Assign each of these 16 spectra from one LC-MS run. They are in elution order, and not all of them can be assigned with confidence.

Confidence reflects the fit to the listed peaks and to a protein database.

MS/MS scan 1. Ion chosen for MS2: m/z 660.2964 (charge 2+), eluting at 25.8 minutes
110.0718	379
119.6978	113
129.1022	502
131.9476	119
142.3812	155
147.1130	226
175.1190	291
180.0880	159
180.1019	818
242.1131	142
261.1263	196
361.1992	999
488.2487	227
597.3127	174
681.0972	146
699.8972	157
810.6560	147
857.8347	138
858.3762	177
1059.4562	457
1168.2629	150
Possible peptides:
#1 LM[Oxidation]NSGTSHDWR (prob. 90%)
Precursor mass error: +4.4 ppm | Explained intensity: 43% | From protein: Transcription initiation factor TFIID subunit 2 (TAF2, Q6P1X5) | Residues: 956-966 | Species: Homo sapiens
Explained peaks: imm H = 110.0718; y1 = 175.1190; b2 = 261.1263; y2 = 361.1992; y7 = 858.3762; y9 = 1059.4562

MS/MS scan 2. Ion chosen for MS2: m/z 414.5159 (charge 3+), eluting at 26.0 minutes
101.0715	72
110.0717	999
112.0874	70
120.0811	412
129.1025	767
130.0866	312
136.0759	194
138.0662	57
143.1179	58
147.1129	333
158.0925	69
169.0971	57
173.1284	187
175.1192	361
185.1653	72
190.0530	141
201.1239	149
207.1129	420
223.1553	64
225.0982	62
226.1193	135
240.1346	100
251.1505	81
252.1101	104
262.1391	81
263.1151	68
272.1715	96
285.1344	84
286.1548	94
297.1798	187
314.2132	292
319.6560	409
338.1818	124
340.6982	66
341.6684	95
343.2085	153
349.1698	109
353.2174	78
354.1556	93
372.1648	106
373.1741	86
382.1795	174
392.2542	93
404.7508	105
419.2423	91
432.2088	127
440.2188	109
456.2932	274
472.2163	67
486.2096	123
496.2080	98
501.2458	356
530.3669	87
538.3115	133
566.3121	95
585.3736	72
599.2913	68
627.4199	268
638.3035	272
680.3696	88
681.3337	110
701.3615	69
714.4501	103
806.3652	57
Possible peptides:
#1 SFHNLM[Oxidation]M[Oxidation]SDK (prob. 99%)
Precursor mass error: +3.4 ppm | Explained intensity: 39% | From protein: Inositol 1,4,5-trisphosphate-gated calcium channel ITPR3 (ITPR3, Q14573) | Residues: 1771-1780 | Species: Homo sapiens
Explained peaks: imm H = 110.0717; imm F = 120.0811; y1-H2O = 129.1025; y1-NH3 = 130.0866; y1 = 147.1129; a2 = 207.1129; y2 = 262.1391; y3 = 349.1698; b3-H2O = 354.1556; b3 = 372.1648; y4-CH4SO = 432.2088; b4 = 486.2096; y4 = 496.2080; b5 = 599.2913; y7-CH4SO = 806.3652

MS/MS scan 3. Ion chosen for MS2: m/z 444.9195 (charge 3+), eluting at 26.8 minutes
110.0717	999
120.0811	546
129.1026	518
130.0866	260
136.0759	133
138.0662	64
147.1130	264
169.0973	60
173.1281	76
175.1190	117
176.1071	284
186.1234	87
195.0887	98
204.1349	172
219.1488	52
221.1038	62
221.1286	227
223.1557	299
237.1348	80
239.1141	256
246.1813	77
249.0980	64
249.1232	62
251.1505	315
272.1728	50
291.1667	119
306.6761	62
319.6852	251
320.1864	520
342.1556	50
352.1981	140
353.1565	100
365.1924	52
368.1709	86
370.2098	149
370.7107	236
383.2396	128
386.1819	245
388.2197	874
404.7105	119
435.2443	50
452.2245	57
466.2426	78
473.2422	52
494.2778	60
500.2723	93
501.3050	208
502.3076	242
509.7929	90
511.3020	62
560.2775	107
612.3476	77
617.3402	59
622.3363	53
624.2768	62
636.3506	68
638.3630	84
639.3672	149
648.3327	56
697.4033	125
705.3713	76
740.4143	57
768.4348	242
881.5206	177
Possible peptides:
#1 VNTHLASVQHVK (prob. 99%)
Precursor mass error: +4.3 ppm | Explained intensity: 35% | From protein: tRNA (cytosine(72)-C(5))-methyltransferase NSUN6 (NSUN6, Q8TEA1) | Residues: 57-68 | Species: Homo sapiens
Explained peaks: imm H = 110.0717; y1-H2O = 129.1026; y1-NH3 = 130.0866; y1 = 147.1130; a2 = 186.1234; y2 = 246.1813; int. THL = 352.1981; int. NTH = 353.1565; int. VQH = 365.1924; y3 = 383.2396; b4 = 452.2245; int. NTHL = 466.2426; y4-NH3 = 494.2778; y9++ = 509.7929; y4 = 511.3020; y11++ = 617.3402; b6 = 636.3506; y6 = 697.4033; b7-H2O = 705.3713; y7 = 768.4348; y8 = 881.5206

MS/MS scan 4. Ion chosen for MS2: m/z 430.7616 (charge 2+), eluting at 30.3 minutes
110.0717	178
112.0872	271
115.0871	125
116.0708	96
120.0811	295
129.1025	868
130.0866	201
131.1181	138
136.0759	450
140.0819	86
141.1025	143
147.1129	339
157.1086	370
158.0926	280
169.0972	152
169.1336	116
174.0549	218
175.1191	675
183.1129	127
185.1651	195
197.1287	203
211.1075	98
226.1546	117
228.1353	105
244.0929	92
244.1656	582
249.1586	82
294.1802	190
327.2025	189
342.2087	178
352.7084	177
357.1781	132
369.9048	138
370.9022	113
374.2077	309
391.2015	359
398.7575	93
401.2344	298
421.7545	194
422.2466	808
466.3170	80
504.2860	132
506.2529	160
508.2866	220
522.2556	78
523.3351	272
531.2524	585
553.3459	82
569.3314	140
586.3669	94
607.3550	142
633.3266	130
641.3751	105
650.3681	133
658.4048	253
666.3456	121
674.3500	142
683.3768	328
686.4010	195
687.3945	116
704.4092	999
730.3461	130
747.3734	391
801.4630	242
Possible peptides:
#1 RPVLGYR (prob. 99%)
Precursor mass error: +6.8 ppm | Explained intensity: 36% | From protein: AT-rich interactive domain-containing protein 4B (ARID4B, Q4LE39) | Residues: 330-336 | Species: Homo sapiens
Explained peaks: imm R-NH3 = 112.0872; imm Y = 136.0759; y1-H2O = 157.1086; y1-NH3 = 158.0926; y1 = 175.1191; y6++ = 352.7084; p-H2O++ = 421.7545; p-NH3++ = 422.2466; b4 = 466.3170; y4 = 508.2866; b5 = 523.3351; y5 = 607.3550; a6 = 658.4048; b6 = 686.4010; y6 = 704.4092

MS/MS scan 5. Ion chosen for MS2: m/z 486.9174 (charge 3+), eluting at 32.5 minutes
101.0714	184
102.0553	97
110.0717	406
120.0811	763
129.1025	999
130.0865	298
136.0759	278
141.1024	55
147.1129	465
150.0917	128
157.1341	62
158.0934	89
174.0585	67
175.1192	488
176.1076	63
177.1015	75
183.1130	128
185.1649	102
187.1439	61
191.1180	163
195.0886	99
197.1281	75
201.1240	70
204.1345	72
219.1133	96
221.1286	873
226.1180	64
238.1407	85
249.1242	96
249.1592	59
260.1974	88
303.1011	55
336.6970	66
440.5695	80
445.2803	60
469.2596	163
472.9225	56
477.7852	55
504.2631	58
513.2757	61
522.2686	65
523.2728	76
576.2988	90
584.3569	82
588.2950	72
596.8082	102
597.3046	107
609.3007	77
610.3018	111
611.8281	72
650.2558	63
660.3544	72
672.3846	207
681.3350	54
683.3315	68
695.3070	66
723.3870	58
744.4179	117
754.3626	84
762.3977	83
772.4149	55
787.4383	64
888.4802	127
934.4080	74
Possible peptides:
#1 TFQGHTNEVNAIK (prob. 99%)
Precursor mass error: +2.8 ppm | Explained intensity: 52%
Explained peaks: imm Q = 101.0714; imm E = 102.0553; imm H = 110.0717; imm F = 120.0811; y1-H2O = 129.1025; y1-NH3 = 130.0865; y1 = 147.1129; a2 = 221.1286; b2 = 249.1242; y2 = 260.1974; y4 = 445.2803; y9-H2O++ = 504.2631; y9++ = 513.2757; y11-H2O++ = 596.8082; y11-NH3++ = 597.3046; y7 = 787.4383; y8 = 888.4802

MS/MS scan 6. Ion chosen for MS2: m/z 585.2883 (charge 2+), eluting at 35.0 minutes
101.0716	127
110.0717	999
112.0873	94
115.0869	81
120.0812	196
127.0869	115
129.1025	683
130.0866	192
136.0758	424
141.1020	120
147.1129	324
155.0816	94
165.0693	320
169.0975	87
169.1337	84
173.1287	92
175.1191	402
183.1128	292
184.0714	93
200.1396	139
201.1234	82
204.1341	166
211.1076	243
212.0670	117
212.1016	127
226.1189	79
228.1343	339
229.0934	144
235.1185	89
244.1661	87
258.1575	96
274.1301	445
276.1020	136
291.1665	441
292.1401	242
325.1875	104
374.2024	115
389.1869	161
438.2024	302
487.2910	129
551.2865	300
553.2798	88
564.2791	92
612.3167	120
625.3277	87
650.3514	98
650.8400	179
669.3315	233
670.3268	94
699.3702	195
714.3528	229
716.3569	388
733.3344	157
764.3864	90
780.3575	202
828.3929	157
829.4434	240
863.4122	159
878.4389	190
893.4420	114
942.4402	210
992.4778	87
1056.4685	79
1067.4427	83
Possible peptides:
#1 LNNNYLM[Oxidation]SGK (prob. 99%)
Precursor mass error: +6.3 ppm | Explained intensity: 38% | From protein: Centromere protein C (CENPC, Q03188) | Residues: 689-698 | Species: Homo sapiens
Explained peaks: y1-H2O = 129.1025; y1-NH3 = 130.0866; imm Y = 136.0758; y1 = 147.1129; a2 = 200.1396; y2 = 204.1341; b2-NH3 = 211.1076; b2 = 228.1343; y3 = 291.1665; y4-CH4SO = 374.2024; y4 = 438.2024; y5-CH4SO = 487.2910; y5 = 551.2865; y6-CH4SO = 650.3514; y6 = 714.3528; y7 = 828.3929; y8-CH4SO = 878.4389; y8 = 942.4402; y9-CH4SO = 992.4778

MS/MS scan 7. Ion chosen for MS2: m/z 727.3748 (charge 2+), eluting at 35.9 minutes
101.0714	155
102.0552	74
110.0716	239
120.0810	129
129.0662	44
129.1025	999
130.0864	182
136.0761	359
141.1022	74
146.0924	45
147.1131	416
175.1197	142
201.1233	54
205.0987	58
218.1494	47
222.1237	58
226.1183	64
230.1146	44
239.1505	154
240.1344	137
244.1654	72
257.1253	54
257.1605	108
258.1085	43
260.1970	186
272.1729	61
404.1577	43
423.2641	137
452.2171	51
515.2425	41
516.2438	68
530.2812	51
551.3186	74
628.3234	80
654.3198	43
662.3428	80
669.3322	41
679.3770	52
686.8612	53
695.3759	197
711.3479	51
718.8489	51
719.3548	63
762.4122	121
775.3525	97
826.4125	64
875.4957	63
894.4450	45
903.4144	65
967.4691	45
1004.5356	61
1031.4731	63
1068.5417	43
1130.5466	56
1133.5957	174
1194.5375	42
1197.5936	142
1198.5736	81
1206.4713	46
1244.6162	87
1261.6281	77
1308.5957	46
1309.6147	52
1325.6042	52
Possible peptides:
#1 KQEELM[Oxidation]QQYLK (prob. 99%)
Precursor mass error: +4.7 ppm | Explained intensity: 71% | From protein: Corepressor interacting with RBPJ 1 (CIR1, Q86X95) | Residues: 38-48 | Species: Homo sapiens
Explained peaks: imm Q = 101.0714; imm E = 102.0552; y1-H2O = 129.1025; y1-NH3 = 130.0864; imm Y = 136.0761; y1 = 147.1131; int. QE-CO = 230.1146; b2-H2O = 239.1505; b2-NH3 = 240.1344; int. QQ = 257.1253; b2 = 257.1605; int. QE = 258.1085; y2 = 260.1970; int. M[Oxidation]QQ = 404.1577; y3 = 423.2641; b7++ = 452.2171; b4 = 515.2425; b8++ = 516.2438; y4 = 551.3186; b5 = 628.3234; b10++ = 654.3198; y5-NH3 = 662.3428; y5 = 679.3770; p-CH4SO++ = 695.3759; p-NH3++ = 718.8489; p-NH3++ M+1 = 719.3548; y6-CH4SO = 762.4122; b6 = 775.3525; y6 = 826.4125; y7-CH4SO = 875.4957; b7 = 903.4144; y8-CH4SO = 1004.5356; b8 = 1031.4731; y8 = 1068.5417; b9-CH4SO = 1130.5466; b9 = 1194.5375; y9 = 1197.5936; y10-NH3 = 1308.5957

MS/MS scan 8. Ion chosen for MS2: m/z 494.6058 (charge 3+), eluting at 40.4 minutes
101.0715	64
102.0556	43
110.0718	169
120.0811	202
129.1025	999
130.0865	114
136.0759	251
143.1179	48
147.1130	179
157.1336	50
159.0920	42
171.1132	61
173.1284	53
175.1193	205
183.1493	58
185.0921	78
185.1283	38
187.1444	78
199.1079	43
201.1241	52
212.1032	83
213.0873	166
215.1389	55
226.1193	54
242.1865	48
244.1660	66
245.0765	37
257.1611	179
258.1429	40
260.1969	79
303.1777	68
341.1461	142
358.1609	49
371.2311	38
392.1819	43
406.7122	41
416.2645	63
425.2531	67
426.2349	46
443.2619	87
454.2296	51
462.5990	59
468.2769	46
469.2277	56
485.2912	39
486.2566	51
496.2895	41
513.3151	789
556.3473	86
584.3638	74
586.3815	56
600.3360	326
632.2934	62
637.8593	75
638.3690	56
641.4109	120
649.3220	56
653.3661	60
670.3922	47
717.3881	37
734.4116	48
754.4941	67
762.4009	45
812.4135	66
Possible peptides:
#1 KNVTLNPDPNEIK (prob. 99%)
Precursor mass error: +4.7 ppm | Explained intensity: 39% | From protein: Isopentenyl-diphosphate Delta-isomerase 1 (IDI1, Q13907) | Residues: 157-169 | Species: Homo sapiens
Explained peaks: imm E = 102.0556; y1-H2O = 129.1025; y1-NH3 = 130.0865; y1 = 147.1130; b2-NH3 = 226.1193; y2-H2O = 242.1865; y2 = 260.1969; int. PNE = 341.1461; y3-H2O = 371.2311; y7++ = 406.7122; b4-H2O = 425.2531; b4-NH3 = 426.2349; b4 = 443.2619; int. PNEI = 454.2296; y4-NH3 = 486.2566; b5 = 556.3473; y5 = 600.3360; b6-NH3 = 653.3661; b6 = 670.3922; y7 = 812.4135

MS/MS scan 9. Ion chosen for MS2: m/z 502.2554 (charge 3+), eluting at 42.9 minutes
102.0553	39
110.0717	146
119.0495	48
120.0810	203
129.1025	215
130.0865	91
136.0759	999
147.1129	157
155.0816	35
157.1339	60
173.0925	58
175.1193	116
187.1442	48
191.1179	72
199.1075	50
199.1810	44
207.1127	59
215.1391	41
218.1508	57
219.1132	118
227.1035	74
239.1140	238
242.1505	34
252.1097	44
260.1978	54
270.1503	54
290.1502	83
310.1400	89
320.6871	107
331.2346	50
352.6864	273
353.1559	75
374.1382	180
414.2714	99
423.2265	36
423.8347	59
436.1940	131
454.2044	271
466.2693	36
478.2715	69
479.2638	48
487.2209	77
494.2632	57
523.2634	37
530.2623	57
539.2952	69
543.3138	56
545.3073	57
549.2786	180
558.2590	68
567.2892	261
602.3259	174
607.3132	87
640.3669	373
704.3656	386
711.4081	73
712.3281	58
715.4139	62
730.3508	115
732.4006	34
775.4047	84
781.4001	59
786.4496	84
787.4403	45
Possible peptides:
#1 THNTLYAPEM[Oxidation]LAK (prob. 99%)
Precursor mass error: +3.5 ppm | Explained intensity: 72% | From protein: Exportin-5 (XPO5, Q9HAV4) | Residues: 782-794 | Species: Homo sapiens
Explained peaks: imm E = 102.0553; imm H = 110.0717; y1-H2O = 129.1025; y1-NH3 = 130.0865; imm Y = 136.0759; y1 = 147.1129; int. TL-CO = 187.1442; int. PE-CO = 199.1075; int. TL = 215.1391; y2 = 218.1508; int. PE = 227.1035; b2 = 239.1140; int. HN = 252.1097; y6-CH4SO++ = 320.6871; y3 = 331.2346; y6++ = 352.6864; b3 = 353.1559; int. PEM[Oxidation] = 374.1382; y4-CH4SO = 414.2714; b4-H2O = 436.1940; b4 = 454.2044; y4 = 478.2715; int. PEM[Oxidation]L = 487.2209; a5 = 539.2952; y5-CH4SO = 543.3138; b5-H2O = 549.2786; int. PEM[Oxidation]LA = 558.2590; b5 = 567.2892; y5 = 607.3132; y6-CH4SO = 640.3669; y6 = 704.3656; y7-CH4SO = 711.4081; b6 = 730.3508; y7 = 775.4047

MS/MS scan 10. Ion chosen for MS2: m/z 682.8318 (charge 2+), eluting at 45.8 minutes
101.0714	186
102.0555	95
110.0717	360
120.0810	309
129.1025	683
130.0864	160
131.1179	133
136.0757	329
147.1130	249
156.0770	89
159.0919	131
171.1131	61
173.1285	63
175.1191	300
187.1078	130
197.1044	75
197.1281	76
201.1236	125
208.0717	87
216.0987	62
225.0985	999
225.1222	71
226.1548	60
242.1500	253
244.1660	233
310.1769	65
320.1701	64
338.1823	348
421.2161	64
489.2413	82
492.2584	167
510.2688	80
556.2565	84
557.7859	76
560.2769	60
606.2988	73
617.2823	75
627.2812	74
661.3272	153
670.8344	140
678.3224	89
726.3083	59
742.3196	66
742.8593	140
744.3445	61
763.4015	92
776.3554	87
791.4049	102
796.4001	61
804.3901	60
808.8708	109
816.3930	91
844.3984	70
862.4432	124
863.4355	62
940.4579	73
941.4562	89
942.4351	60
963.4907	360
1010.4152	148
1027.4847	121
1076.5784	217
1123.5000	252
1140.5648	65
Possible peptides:
#1 SHITALADYAM[Oxidation]R (prob. 90%)
Precursor mass error: -4.7 ppm | Explained intensity: 42% | From protein: Adenylate cyclase type 6 (ADCY6, O43306) | Residues: 1054-1065 | Species: Homo sapiens
Explained peaks: imm H = 110.0717; imm Y = 136.0757; y1 = 175.1191; a2 = 197.1044; b2 = 225.0985; b3-H2O = 320.1701; b3 = 338.1823; b4-H2O = 421.2161; b5-H2O = 492.2584; b5 = 510.2688; y4 = 556.2565; y6-CH4SO = 678.3224; y6 = 742.3196; b8-H2O = 791.4049; y8-CH4SO = 862.4432; y9-CH4SO = 963.4907; y9 = 1027.4847; y10-CH4SO = 1076.5784; y10 = 1140.5648

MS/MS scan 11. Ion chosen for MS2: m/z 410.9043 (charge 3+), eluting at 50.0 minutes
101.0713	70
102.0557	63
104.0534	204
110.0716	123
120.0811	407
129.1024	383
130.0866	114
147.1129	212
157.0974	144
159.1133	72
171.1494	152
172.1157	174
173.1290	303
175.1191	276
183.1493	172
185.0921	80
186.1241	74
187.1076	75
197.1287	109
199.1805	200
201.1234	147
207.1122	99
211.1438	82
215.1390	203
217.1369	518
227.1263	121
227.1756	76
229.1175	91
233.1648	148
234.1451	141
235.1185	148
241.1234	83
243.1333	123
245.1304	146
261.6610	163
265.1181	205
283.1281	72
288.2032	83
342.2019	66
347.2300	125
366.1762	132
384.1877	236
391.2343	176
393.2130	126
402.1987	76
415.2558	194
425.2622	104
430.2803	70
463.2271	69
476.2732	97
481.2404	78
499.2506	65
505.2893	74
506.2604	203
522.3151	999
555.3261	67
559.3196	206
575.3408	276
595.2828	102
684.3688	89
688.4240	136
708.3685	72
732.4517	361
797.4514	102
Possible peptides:
#1 QSVSPPIPHLR (prob. 99%)
Precursor mass error: +2.4 ppm | Explained intensity: 28% | From protein: TBC1 domain family member 9B (TBC1D9B, Q66K14) | Residues: 738-748 | Species: Homo sapiens
Explained peaks: a1 = 101.0713; imm H = 110.0716; y1 = 175.1191; y4++ = 261.6610; y2 = 288.2032; b4-H2O = 384.1877; b4 = 402.1987; y7++ = 415.2558; y3 = 425.2622; b5-H2O = 481.2404; b5 = 499.2506; y4-NH3 = 505.2893; y4 = 522.3151; y6 = 732.4517

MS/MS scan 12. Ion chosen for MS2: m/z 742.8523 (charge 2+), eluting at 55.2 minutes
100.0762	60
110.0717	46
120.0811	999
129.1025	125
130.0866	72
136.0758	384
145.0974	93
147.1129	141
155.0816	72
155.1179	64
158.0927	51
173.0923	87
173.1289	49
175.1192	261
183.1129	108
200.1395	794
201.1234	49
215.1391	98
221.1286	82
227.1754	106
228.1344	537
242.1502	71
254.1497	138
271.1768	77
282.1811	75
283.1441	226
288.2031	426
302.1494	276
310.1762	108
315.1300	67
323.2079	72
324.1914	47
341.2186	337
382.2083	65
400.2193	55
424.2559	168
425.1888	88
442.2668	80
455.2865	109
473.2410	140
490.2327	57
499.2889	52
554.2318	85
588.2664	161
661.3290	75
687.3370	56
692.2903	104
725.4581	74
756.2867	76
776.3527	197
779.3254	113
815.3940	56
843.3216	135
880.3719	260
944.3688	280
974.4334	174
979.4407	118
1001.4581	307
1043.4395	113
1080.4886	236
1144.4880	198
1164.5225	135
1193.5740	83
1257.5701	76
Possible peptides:
#1 NLLTVTSSDEMM[Oxidation]K (prob. 50%)
#2 NLLTVTSSDEM[Oxidation]MK (prob. 45%)
Positional isomers that this scan does not fully resolve.
From protein: DNA-dependent protein kinase catalytic subunit (PRKDC, P78527) | Residues: 869-881 | Species: Homo sapiens
Explained peaks under the best match: y1-H2O = 129.1025; y1-NH3 = 130.0866; y1 = 147.1129; a2 = 200.1395; b2 = 228.1344; b3-H2O = 323.2079; b3-NH3 = 324.1914; b3 = 341.2186; b4-H2O = 424.2559; y3 = 425.1888; b4 = 442.2668; y4-CH4SO = 490.2327; y4 = 554.2318; y6-CH4SO = 692.2903; y6 = 756.2867; y7-CH4SO = 779.3254; y7 = 843.3216; y8-CH4SO = 880.3719; y8 = 944.3688; y9-CH4SO = 979.4407; y9 = 1043.4395; y10-CH4SO = 1080.4886; y10 = 1144.4880; y11-CH4SO = 1193.5740; y11 = 1257.5701

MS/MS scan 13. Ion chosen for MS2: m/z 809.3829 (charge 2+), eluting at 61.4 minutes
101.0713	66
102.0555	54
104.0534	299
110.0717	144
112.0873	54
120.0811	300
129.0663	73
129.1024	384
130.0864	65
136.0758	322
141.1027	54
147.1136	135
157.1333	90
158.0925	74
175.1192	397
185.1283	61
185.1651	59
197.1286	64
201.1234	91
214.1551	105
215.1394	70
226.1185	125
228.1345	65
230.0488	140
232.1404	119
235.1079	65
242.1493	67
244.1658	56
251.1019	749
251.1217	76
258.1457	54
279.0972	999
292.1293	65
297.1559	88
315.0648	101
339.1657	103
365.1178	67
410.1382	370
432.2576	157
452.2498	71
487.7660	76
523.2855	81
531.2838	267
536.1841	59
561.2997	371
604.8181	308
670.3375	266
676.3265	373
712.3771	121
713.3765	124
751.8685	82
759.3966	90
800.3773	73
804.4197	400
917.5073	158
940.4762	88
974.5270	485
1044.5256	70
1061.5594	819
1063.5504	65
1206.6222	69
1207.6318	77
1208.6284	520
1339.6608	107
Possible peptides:
#1 DYMFSGLKDETVGR (prob. 99%)
Precursor mass error: +0.5 ppm | Explained intensity: 73% | From protein: Protein XRP2 (RP2, O75695) | Residues: 39-52 | Species: Homo sapiens
Explained peaks: imm E = 102.0555; imm M = 104.0534; imm R-NH3 = 112.0873; imm F = 120.0811; imm Y = 136.0758; y1-NH3 = 158.0925; y1 = 175.1192; int. TV = 201.1234; y2 = 232.1404; int. FS = 235.1079; a2 = 251.1019; int. SGL = 258.1457; b2 = 279.0972; int. FSG = 292.1293; b3 = 410.1382; y4 = 432.2576; y9++ = 487.7660; y10++ = 531.2838; y5 = 561.2997; y11++ = 604.8181; y12++ = 670.3375; y6 = 676.3265; y13++ = 751.8685; p-H2O++ = 800.3773; y7 = 804.4197; y8 = 917.5073; y9 = 974.5270; y10-NH3 = 1044.5256; y10 = 1061.5594; y11 = 1208.6284; y12 = 1339.6608

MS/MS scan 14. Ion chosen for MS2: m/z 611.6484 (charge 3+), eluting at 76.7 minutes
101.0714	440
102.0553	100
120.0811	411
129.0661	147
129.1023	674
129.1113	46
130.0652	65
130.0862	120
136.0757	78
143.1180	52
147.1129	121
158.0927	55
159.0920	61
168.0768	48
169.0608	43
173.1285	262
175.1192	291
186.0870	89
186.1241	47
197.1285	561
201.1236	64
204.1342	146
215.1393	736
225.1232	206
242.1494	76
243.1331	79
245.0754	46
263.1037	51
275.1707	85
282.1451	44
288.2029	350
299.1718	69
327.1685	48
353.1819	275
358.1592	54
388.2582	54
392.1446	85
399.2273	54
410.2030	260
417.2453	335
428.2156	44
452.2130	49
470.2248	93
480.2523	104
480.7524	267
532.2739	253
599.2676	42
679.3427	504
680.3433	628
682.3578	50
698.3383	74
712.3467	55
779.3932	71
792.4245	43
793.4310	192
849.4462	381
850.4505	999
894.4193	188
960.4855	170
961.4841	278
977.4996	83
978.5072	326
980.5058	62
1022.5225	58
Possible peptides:
#1 [Gln->pyro-Glu]-QTKEEVLKDFEDLAGK (prob. 90%)
Precursor mass error: +1.6 ppm | Explained intensity: 24% | From protein: tRNA (guanine(6)-N(2))-methyltransferase THUMP3 (THUMPD3, Q9BV44) | Residues: 108-123 | Species: Homo sapiens
Explained peaks: imm Q = 101.0714; imm E = 102.0553; imm F = 120.0811; y1-H2O = 129.1023; y1-NH3 = 130.0862; y1 = 147.1129; y2-H2O = 186.1241; y2 = 204.1342; y3 = 275.1707; y4 = 388.2582; b4-H2O = 452.2130; b4 = 470.2248; b5 = 599.2676; y12++ = 682.3578; b6 = 698.3383; y7 = 779.3932; y8 = 894.4193; y9 = 1022.5225
Likely co-fragmented peptide: EIQGLFDELR [z=2] - y1 = 175.1192; b2 = 243.1331; y2 = 288.2029; y3 = 417.2453; b4 = 428.2156; y4 = 532.2739; y5 = 679.3427; y6 = 792.4245; y7 = 849.4462; y8 = 977.4996

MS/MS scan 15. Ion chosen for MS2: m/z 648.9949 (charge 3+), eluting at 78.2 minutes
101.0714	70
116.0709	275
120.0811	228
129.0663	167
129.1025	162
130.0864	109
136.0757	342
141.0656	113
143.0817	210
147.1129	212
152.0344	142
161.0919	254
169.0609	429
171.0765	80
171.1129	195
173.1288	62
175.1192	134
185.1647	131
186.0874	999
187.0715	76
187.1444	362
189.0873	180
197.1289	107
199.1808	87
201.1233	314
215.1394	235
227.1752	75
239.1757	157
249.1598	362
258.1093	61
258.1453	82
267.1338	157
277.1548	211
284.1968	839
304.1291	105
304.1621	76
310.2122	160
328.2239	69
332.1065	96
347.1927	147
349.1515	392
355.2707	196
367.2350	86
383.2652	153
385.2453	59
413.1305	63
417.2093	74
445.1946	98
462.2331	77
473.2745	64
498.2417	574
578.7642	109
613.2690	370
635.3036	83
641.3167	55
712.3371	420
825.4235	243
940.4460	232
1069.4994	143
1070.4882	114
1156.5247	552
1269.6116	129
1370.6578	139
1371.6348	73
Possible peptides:
#1 GQYILTLSEDIVDGHER (prob. 99%)
Precursor mass error: +2.1 ppm | Explained intensity: 61% | From protein: Histone acetyltransferase KAT5 (KAT5, Q92993) | Residues: 470-486 | Species: Homo sapiens
Explained peaks: imm Q = 101.0714; imm Y = 136.0757; b2-NH3 = 169.0609; int. LS-CO = 173.1288; y1 = 175.1192; b2 = 186.0874; int. LT-CO = 187.1444; int. LT-H2O = 197.1289; int. IL-CO = 199.1808; int. LS = 201.1233; int. LT = 215.1394; int. IL = 227.1752; int. YI-CO = 249.1598; int. YI = 277.1548; y2 = 304.1621; int. ILT-H2O = 310.2122; int. ILT = 328.2239; int. SED = 332.1065; b3 = 349.1515; int. LSED = 445.1946; b4 = 462.2331; y4 = 498.2417; y10++ = 578.7642; y5 = 613.2690; y11++ = 635.3036; y6 = 712.3371; y7 = 825.4235; y8 = 940.4460; y9 = 1069.4994; y10 = 1156.5247; y11 = 1269.6116; y12 = 1370.6578

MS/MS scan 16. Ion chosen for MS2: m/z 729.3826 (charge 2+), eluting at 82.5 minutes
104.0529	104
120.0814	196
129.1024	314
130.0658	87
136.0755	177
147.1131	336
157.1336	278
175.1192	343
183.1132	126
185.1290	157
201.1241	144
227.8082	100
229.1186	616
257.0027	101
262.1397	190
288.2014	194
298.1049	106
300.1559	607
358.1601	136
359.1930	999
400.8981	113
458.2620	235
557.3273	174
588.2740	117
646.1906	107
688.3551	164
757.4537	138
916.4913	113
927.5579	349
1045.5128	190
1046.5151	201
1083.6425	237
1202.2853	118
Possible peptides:
#1 LDAIEDLMVVPDK (prob. 99%)
Precursor mass error: +1.6 ppm | Explained intensity: 57% | From protein: DNA mismatch repair protein Msh6 (MSH6, P52701) | Residues: 792-804 | Species: Homo sapiens
Explained peaks: imm M = 104.0529; y1-H2O = 129.1024; y1 = 147.1131; int. AI-CO = 157.1336; int. AI = 185.1290; a2 = 201.1241; b2 = 229.1186; y2 = 262.1397; b3 = 300.1559; int. IED = 358.1601; y3 = 359.1930; y4 = 458.2620; y5 = 557.3273

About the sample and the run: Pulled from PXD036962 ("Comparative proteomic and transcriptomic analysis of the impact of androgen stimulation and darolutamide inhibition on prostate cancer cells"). Species of origin: Homo sapiens. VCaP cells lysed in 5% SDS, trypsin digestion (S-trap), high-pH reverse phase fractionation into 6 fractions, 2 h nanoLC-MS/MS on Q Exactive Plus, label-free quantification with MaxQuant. Experimental condition: strain: VCaP; material: prostate cancer cell line. The protein sample was treated with trypsin for digestion. Spectra were acquired by HCD fragmentation; the instrument was Q Exactive Plus.